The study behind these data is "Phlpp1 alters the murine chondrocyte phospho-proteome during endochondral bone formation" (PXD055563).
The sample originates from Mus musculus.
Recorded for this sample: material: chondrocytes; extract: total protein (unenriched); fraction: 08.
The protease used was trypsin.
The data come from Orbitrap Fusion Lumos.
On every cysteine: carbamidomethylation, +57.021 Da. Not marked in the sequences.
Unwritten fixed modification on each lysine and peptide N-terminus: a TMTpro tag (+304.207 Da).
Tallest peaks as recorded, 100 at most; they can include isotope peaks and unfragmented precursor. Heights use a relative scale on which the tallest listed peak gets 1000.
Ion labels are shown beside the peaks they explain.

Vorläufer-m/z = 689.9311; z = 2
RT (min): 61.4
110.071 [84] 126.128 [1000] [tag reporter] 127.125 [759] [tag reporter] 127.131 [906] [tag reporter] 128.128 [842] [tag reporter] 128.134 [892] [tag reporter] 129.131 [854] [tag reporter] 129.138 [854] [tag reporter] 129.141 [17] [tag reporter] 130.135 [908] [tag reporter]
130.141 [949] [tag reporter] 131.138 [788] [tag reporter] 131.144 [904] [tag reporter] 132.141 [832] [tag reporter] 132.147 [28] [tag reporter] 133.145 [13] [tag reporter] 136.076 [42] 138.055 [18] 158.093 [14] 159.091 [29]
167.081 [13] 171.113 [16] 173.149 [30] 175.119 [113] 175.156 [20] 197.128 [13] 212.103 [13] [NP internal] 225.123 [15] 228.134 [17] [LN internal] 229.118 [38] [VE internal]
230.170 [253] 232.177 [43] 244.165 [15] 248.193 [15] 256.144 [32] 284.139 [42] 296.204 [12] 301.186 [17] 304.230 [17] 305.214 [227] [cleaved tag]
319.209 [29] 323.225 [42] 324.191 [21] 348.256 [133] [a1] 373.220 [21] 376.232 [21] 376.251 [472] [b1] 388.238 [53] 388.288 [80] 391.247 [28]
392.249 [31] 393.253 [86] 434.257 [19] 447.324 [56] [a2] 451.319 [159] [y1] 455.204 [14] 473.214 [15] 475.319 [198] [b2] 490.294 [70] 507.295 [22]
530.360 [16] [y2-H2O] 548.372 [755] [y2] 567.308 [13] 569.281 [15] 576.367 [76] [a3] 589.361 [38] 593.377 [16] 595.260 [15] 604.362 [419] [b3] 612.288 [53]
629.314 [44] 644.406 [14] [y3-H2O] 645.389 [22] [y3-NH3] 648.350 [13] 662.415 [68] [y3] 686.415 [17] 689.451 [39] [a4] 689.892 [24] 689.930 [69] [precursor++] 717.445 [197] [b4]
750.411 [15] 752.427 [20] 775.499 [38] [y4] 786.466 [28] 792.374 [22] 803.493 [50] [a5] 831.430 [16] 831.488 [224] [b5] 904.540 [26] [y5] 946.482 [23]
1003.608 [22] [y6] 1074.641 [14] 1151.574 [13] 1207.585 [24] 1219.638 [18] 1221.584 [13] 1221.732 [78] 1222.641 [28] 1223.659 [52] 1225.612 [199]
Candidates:
- AVELNPK (99%)
Modified residues: only the fixed ones; Formula: C50[13C]14H109N11[15N]4O17; Calculated monoisotopic mass: 1377.8477 Da; Explained intensity: 86%; Cleavages seen: 6 of 6; Order taken from the database: none